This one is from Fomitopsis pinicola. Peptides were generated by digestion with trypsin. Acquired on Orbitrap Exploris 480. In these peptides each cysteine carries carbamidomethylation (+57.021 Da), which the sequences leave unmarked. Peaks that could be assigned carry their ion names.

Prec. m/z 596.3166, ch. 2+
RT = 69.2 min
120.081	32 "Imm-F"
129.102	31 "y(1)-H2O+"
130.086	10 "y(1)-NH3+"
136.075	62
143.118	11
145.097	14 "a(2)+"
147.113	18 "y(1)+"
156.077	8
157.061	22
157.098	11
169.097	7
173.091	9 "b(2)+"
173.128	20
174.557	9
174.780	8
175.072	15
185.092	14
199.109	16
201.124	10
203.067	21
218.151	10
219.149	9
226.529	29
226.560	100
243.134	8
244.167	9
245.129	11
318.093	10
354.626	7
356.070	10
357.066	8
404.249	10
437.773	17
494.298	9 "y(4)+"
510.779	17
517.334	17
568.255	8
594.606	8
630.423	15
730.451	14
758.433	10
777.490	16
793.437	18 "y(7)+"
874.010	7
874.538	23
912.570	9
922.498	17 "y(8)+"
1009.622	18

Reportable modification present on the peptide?
None to report.

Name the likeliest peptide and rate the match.
ATPEALDFLSK [99%]

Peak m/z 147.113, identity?
Assignment for m/z 147.113: y(1)+, i.e. the last residue (K), charge 1+.

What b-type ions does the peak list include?
b2.